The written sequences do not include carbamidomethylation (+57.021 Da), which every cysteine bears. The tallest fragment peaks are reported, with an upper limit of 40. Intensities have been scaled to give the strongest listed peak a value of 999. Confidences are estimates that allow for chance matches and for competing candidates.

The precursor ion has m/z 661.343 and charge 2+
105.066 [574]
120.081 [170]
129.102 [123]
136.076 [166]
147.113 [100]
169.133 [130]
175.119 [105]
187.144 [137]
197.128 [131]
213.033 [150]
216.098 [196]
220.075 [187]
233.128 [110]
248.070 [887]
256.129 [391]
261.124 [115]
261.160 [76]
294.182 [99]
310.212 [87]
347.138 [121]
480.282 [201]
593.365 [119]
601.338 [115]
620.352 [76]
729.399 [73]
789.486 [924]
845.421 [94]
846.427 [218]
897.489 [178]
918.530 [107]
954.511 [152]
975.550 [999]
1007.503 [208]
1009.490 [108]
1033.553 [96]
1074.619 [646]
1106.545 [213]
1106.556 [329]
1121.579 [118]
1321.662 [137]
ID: SCVGEPVISVFK, very high, 99%
Modified residues: only the fixed ones
Theoretical neutral mass: 1320.6748 Da
Cleavages seen: 8 of 11
Annotation:
mz,ion
147.113,y1
294.182,y2
480.282,y4
593.365,y5
789.486,y7
918.530,y8
975.550,y9
1074.619,y10
248.070,b2
347.138,b3
129.102,y1-H2O
220.075,a2
169.133,internal PV-CO
197.128,internal PV
310.212,internal PVI
120.081,immonium F

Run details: organism=Nicotiana benthamiana. Recorded for this sample: material: leaf nuclear fractions and isolated Cajal bodies; extract: fluorescence-activated sorted nuclei and particles, crosslink reversed; method: label-free, Orbitrap Exploris 480, top20 HCD; pooled peak list. The enzyme used for digestion was trypsin. These are deconvoluted peaks, so an ion of higher charge, the precursor included, can appear at its 1+ m/z.